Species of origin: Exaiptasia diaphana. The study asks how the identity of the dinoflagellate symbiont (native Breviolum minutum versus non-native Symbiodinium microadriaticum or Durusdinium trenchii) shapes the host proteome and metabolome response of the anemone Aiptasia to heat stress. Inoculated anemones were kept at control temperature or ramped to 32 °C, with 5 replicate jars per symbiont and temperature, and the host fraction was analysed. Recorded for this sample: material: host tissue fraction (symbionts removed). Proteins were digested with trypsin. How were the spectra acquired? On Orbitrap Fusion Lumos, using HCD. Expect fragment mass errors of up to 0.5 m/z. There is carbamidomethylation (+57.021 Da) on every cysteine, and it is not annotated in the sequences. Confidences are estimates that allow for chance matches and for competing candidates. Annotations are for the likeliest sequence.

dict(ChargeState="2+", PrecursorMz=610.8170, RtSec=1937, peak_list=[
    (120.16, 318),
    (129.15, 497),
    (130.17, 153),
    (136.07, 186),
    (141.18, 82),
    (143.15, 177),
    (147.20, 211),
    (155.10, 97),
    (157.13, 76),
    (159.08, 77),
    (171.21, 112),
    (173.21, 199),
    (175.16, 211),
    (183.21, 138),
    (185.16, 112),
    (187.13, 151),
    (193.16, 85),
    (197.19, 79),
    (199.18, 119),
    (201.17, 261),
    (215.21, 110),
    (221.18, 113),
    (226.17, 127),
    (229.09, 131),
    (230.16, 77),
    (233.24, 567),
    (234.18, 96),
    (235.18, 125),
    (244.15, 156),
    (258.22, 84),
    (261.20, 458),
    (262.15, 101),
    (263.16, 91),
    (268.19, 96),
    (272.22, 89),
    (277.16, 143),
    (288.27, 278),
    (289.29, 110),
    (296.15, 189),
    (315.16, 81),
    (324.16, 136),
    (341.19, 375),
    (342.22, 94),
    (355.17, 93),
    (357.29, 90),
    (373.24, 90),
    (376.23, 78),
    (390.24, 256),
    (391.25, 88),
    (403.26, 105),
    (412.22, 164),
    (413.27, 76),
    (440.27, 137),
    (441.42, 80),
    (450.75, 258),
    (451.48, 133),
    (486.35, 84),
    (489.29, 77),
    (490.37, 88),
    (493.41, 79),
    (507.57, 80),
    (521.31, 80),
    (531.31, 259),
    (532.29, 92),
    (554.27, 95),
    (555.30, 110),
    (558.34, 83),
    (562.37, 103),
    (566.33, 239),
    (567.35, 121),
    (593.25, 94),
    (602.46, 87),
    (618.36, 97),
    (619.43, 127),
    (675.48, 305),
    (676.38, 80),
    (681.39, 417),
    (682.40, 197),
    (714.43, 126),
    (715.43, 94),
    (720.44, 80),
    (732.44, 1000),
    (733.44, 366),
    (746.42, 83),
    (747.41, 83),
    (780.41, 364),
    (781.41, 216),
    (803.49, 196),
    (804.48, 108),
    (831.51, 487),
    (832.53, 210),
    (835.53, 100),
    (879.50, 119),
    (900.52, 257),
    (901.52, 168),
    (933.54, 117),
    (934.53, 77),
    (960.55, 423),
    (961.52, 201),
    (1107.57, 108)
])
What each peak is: y1 175.16, y5 531.31, y6 618.36, y7 675.48, y8 732.44, y9 831.51, y10 960.55, y11 1107.57, b2 261.20, b3 390.24, b4 489.29, y1-18 157.13, y2-18 258.22, y8-18 714.43, a2 233.24, F immonium 120.16, b3 M+1 391.25, y5 M+1 532.29, y7 M+1 676.38, y8 M+1 733.44, y9 M+1 832.53, y10 M+1 961.52
Candidate sequences: {"LFEVGGSPASTR": "very high, 99%"}
Mods: none
Chemical formula: C53H85N15O18
Calculated monoisotopic mass: 1219.6197 Da
Mass error: -0.2 ppm
Matched intensity: 35%
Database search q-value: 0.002
Source protein: Serine/threonine-protein phosphatase (A0A913YGW6)
Residues: 98-109
Neutral mass: 1219.619 Da
Residues the ladder does not order: P8-T11